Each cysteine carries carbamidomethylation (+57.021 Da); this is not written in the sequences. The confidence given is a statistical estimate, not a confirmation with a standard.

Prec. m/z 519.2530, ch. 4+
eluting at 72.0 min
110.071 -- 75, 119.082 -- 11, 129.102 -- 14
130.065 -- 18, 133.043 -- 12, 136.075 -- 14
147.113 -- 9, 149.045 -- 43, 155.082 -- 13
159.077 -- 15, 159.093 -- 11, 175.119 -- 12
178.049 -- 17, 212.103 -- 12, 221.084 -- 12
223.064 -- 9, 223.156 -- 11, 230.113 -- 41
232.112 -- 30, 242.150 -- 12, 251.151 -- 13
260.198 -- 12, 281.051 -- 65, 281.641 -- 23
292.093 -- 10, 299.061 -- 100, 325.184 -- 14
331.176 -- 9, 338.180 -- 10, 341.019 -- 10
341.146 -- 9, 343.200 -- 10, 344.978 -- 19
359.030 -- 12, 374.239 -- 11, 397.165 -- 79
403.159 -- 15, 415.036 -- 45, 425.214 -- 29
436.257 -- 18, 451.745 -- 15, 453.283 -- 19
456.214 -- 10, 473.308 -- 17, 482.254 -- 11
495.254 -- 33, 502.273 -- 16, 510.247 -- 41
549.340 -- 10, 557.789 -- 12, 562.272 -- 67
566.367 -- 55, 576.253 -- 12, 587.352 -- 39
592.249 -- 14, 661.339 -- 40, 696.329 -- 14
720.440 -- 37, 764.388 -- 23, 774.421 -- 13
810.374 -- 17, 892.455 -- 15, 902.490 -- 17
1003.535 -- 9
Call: no peptide assigned

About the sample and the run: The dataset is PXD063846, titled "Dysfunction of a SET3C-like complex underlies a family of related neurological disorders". Species sampled: Mus musculus. Recorded for this sample: strain: Flp-In T-REx 293; material: cells; genotype: TBLR1 knockout; treatment: bait: wild-type TBLR1-mCherry. Protein digestion was performed with trypsin. The fragmentation method was HCD.